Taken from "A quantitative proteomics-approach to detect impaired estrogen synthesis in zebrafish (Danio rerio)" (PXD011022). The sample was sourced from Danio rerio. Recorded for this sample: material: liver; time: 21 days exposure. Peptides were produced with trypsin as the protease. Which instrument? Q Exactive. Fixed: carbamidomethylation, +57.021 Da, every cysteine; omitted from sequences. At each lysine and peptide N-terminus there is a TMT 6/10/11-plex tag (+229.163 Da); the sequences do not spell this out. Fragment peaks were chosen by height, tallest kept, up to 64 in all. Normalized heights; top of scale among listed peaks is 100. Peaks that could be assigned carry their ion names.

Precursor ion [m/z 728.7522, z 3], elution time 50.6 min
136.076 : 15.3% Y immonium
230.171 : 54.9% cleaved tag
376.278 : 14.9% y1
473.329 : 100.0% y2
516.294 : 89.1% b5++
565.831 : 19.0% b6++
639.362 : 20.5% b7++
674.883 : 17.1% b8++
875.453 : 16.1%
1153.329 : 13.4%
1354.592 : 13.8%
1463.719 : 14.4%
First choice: VKDDDVFAVTYPK
Estimated confidence: confident, 99%
Not ruled out: nothing close
Modifications: only the fixed ones; Theoretical neutral mass: 2183.2447 Da; Mass error: -4.5 ppm; Cleavages seen: 6 of 12; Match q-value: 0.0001; Observed mass: 2183.235 Da; Residues the ladder does not order: V1-D5, V9-Y11